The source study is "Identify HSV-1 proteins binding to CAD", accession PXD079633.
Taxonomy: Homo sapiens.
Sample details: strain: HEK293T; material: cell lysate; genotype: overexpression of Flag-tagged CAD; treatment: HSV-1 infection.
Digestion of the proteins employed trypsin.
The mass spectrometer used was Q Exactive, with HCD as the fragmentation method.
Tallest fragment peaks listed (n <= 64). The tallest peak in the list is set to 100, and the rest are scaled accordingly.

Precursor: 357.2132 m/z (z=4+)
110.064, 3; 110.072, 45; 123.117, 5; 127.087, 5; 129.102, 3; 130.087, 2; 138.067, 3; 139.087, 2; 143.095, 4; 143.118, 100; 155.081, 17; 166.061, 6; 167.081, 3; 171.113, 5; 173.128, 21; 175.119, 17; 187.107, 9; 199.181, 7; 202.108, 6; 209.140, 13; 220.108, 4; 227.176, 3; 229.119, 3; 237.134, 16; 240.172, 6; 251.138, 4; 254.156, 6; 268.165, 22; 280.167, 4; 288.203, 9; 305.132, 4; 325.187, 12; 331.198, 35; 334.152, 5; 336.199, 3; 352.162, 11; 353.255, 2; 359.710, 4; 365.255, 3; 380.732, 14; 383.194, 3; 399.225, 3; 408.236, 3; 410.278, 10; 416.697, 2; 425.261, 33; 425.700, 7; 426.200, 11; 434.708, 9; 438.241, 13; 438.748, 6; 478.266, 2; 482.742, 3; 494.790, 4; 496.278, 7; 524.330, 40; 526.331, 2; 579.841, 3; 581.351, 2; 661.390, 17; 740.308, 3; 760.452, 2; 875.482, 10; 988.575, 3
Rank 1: (cam)-LPGLIDVHVHLR [fair]
Observed mass: 1424.824 Da
Explained peaks: immonium H 110.07 | internal-PG-CO 127.09 | a1 143.12 | internal-PG 155.08 | b1 171.11 | y1 175.12 | internal-LI-CO 199.18 | internal-VH-CO 209.14 | internal-LI 227.18 | internal-ID 229.12 | internal-VH 237.13 | a2 240.17 | y6+++ 254.16 | b2 268.17 | y2 288.20 | b3 325.19 | y5++ 331.20 | internal-DVH 352.16 | y6++ 380.73 | internal-GLID 399.23 | y3-NH3 408.24 | y3 425.26 | y7++ 438.24 | y8++ 494.79 | internal-PGLID 496.28 | y4 524.33 | y10++ 579.84 | y5 661.39 | y6 760.45 | y7 875.48 | y8 988.58